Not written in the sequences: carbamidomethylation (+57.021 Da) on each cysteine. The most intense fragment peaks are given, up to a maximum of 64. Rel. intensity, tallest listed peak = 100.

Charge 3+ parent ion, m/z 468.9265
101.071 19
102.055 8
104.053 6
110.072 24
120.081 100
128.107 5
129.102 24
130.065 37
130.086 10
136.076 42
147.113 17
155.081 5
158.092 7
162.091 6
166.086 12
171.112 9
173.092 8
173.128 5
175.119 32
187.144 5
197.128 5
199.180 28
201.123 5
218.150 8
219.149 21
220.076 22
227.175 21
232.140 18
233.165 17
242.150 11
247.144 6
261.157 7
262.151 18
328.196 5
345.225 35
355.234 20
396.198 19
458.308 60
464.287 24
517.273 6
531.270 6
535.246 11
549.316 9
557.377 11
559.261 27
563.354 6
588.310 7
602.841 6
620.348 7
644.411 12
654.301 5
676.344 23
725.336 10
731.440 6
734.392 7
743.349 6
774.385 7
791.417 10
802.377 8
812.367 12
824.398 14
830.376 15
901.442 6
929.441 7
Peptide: EAGRYPSSVLLGR
How sure: 0.99
Elemental formula: C61H101N19O19
Monoisotopic mass: 1403.7521 Da
Share of listed intensity explained: 33%
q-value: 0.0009
Organism: Mus musculus
Observed mass: 1403.758 Da
Order not shown by the fragments: E1-A2, G3-P6
Assigned peaks: 175.12 y1; 232.14 y2; 345.23 y3; 458.31 y4; 557.38 y5; 644.41 y6; 731.44 y7; 602.84 y11(2+); 158.09 y1-NH3; 328.20 y3-NH3; 396.20 b4-H2O; 559.26 b5-H2O; 743.35 b7-H2O; 830.38 b8-H2O; 929.44 b9-H2O; 102.06 a1; 173.09 a2; 136.08 immonium Y

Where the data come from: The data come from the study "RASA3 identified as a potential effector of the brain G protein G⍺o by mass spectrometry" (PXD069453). The sample was prepared from Mus musculus. Sample details: material: whole brain lysate immunoprecipitate; treatment: anti-Gαo IP, GDP; dose: 100 µM nucleotide; extract: gel plug in-gel tryptic digest. Digested with trypsin. The measurements were made on Q Exactive Plus.